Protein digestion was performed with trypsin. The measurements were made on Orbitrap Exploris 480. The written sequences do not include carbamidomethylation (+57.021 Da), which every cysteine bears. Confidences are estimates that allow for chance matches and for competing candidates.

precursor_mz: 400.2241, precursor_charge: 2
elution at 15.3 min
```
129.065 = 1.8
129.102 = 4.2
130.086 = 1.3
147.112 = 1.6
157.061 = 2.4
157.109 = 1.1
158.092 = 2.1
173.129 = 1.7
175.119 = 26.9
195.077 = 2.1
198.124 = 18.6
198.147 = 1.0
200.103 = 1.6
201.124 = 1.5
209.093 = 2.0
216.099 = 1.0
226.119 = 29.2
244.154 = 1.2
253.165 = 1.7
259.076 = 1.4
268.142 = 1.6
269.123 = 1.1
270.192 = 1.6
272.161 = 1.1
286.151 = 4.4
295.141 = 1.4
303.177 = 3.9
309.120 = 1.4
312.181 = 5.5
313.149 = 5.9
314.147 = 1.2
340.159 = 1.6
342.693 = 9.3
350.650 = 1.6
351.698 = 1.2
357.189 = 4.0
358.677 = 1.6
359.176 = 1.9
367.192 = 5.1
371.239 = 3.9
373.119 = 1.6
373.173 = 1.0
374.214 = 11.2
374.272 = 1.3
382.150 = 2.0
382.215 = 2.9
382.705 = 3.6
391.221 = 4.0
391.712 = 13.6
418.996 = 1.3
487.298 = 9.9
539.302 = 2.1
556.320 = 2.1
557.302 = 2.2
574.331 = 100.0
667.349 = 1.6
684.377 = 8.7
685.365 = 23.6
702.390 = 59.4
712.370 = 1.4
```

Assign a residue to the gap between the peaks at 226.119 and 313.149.
Subtraction gives 87.030, which matches the residue mass of serine (S) (87.032).

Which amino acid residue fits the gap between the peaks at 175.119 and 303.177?
The gap comes to 128.058. The residue that fits is glutamine (Q), residue mass 128.059.

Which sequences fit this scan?
PQSLAQR, 0.99

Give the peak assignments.
175.119 -> y1, 303.177 -> y2, 374.214 -> y3, 487.298 -> y4, 244.154 -> y4²⁺, 574.331 -> y5, 702.390 -> y6, 351.698 -> y6²⁺, 226.119 -> b2, 313.149 -> b3, 157.109 -> y1-H2O, 158.092 -> y1-NH3, 286.151 -> y2-NH3, 357.189 -> y3-NH3, 556.320 -> y5-H2O, 557.302 -> y5-NH3, 684.377 -> y6-H2O, 685.365 -> y6-NH3, 342.693 -> y6-H2O²⁺, 209.093 -> b2-NH3, 295.141 -> b3-H2O, 198.124 -> a2, 391.221 -> prec-H2O²⁺, 391.712 -> prec-NH3²⁺, 173.129 -> internal SL-CO, 200.103 -> internal AQ, 201.124 -> internal SL, 216.099 -> internal QS, 272.161 -> internal SLA

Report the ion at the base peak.
What appears at m/z 574.331 is y5, namely the last 5 residues (SLAQR), charge 1+.

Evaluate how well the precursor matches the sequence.
Error -1.4 ppm vs. calculated m/z 400.2247.

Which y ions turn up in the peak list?
y1, y2, y3, y4, y5 and y6.